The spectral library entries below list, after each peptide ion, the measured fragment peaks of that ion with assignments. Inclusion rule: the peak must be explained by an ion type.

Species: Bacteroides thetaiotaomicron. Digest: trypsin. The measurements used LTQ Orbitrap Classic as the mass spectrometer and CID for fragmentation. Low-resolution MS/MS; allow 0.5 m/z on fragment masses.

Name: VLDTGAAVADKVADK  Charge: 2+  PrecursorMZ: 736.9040
262.22	75	y(2)
333.22	138	y(3)
429.31	52	b(4)
432.34	117	y(4)
542.39	60	y(5)-H2O
557.39	86	b(6)
560.42	352	y(5)
561.46	68	y(5) isotope
573.54	999	y(12)++
610.37	111	b(7)-H2O
628.33	161	b(7)
631.08	822	y(13)++
675.40	195	y(6)
687.65	217	y(14)++
709.47	227	b(8)-H2O
710.43	85	b(8)-H2O isotope
727.40	268	b(8)
728.17	847	prec-H2O++
746.46	98	y(7)
798.42	55	b(9)
845.53	459	y(8)
846.64	126	y(8) isotope
898.55	85	y(9)-H2O
913.42	172	b(10)
916.53	533	y(9)
917.62	125	y(9) isotope
987.55	178	y(10)
988.65	53	y(10) isotope
1041.46	52	b(11)
1044.61	332	y(11)
1045.73	104	y(11) isotope
1127.59	67	y(12)-H2O
1140.68	220	b(12)
1141.66	76	b(12) isotope
1145.69	215	y(12)
1146.77	86	y(12) isotope
1211.66	140	b(13)
1212.68	62	b(13) isotope
1260.63	192	y(13)
1261.77	101	y(13) isotope
1326.68	282	b(14)
1327.71	148	b(14) isotope
Estimated confidence: 0.99

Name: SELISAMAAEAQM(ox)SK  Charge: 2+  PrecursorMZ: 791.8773
381.29	400	y(3)
509.36	625	y(4)
580.44	987	y(5)
583.40	161	b(6)-H2O
601.39	187	b(6)
683.85	109	y(13)++
709.35	999	y(6)
710.38	117	y(6) isotope
732.43	168	b(7)
733.60	90	b(7) isotope
780.41	938	y(7)
782.78	924	prec-H2O++
803.38	300	b(8)
851.46	804	y(8)
856.39	223	b(9)-H2O
874.41	510	b(9)
982.63	441	y(9)
1003.36	868	b(10)
1053.50	226	y(10)
1074.48	801	b(11)
1140.51	704	y(11)
1202.55	658	b(12)
1253.64	192	y(12)
1349.58	436	b(13)
1436.60	392	b(14)
Estimated confidence: 0.99

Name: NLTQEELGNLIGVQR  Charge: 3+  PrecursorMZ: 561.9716
200.23	49	a(2)
228.20	67	b(2)
402.41	112	y(3)
428.85	37	y(8)++
441.33	41	y(4)-H2O
459.38	999	y(4)
547.81	706	b(10)-H2O++
572.39	539	y(5)
613.33	813	b(11)++
641.87	115	b(12)++
685.43	69	y(6)
691.41	114	b(13)++
715.34	43	b(6)
728.99	179	y(13)++
885.46	241	b(8)
999.40	162	b(9)
1112.53	267	b(10)
Estimated confidence: 0.99

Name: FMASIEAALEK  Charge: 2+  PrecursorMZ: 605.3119
251.21	213	a(2)
276.33	33	y(2)
279.02	226	b(2)
350.11	95	b(3)
389.29	76	y(3)
437.16	34	b(4)
460.39	98	y(4)
531.48	112	y(5)
532.25	125	b(5)-H2O
550.19	120	b(5)
596.47	260	prec-H2O++
660.44	392	y(6)
679.42	48	b(6)
732.28	51	b(7)-H2O
750.26	46	b(7)
773.48	145	y(7)
821.33	39	b(8)
860.51	323	y(8)
913.48	39	y(9)-H2O
931.55	999	y(9)
932.56	35	y(9) isotope
934.41	25	b(9)
Estimated confidence: 0.99